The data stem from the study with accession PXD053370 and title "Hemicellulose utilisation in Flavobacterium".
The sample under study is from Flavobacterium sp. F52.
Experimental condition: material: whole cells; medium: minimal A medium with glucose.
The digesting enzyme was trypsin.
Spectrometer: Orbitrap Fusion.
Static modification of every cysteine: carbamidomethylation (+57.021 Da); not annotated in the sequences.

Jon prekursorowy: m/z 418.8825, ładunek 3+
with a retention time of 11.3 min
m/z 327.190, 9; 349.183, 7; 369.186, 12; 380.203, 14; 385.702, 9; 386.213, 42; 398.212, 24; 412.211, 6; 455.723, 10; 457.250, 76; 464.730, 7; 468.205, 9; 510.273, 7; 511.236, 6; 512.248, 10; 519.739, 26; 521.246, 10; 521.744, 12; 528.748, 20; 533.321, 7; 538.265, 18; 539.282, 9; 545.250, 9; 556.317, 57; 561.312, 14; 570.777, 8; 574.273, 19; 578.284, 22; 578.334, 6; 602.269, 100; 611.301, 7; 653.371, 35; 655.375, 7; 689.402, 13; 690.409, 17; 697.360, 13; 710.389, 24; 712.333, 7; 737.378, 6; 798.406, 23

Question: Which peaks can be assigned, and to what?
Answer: 349.18 -> y3; 512.25 -> y4; 697.36 -> y6; 798.41 -> y7; 528.75 -> y9++; 578.28 -> y10++; 455.72 -> y8-NH3++; 519.74 -> y9-H2O++

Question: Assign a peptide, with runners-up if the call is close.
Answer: VVEETGKYSSR, probability 99%

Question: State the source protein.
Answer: Sulfate adenylyltransferase subunit 2 (cysD, A0A1G5AV49, Flavobacterium anhuiense), residues 99 to 109.